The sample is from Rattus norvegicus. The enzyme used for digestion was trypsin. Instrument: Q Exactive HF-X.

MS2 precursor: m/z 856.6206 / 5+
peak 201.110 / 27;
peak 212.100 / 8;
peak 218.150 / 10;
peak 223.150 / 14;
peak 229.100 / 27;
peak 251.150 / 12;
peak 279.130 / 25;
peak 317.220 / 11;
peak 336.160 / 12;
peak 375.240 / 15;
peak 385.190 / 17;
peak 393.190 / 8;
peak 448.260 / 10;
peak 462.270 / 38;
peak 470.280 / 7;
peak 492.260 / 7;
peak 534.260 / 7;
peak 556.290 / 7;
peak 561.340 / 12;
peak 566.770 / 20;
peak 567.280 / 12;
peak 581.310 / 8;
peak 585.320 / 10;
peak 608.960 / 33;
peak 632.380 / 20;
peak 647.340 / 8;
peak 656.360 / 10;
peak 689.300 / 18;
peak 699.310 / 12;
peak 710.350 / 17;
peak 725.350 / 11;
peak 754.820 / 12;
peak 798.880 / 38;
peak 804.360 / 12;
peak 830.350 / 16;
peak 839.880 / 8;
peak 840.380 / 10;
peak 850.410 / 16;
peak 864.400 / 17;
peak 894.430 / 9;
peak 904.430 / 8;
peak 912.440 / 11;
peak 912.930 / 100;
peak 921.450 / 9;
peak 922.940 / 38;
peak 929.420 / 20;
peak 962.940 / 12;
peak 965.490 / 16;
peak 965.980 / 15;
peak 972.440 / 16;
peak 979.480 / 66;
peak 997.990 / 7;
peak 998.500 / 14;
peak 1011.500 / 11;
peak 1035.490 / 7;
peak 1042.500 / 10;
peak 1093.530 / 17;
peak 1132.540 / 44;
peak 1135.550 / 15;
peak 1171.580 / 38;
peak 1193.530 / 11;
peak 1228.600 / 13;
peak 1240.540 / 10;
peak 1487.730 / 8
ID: AFVTHGGANGVYEAIYHGIPMVGIPMFGEQHDNIAHMVAK
Probability correct: 0.99
Alternatives: none
Calculated mass: 4278.0601 Da
Precursor mass error: +1.5 ppm
Explained intensity: 49%
Backbone bonds with an ion: 21 of 39
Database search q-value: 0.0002
Neutral mass: 4278.067 Da
Order not fixed by the main ion series: A1-H5, G6-G10, Y12-I15, Y16-H17, P20-M21, G28-Q30, D32-I34, A39-K40
Marked peaks: 218.150 y2 | 229.100 int(PM) | 317.220 y3 | 385.190 int(PMVG) | 448.260 y4 | 556.290 b5 | 585.320 y5 | 608.960 y16^3+ | 656.360 y6 | 725.350 y13^2+ | 798.880 y14^2+ | 864.400 y15^2+ | 894.430 b17^2+ | 904.430 y16-NH3^2+ | 912.440 b10 | 912.930 y16^2+ | 922.940 b18^2+ | 979.480 b19^2+ | 997.990 y18^2+ | 998.500 y9 | 1011.500 b11 | 1093.530 b21^2+ | 1135.550 y10 | 1171.580 b23^2+ | 1487.730 b15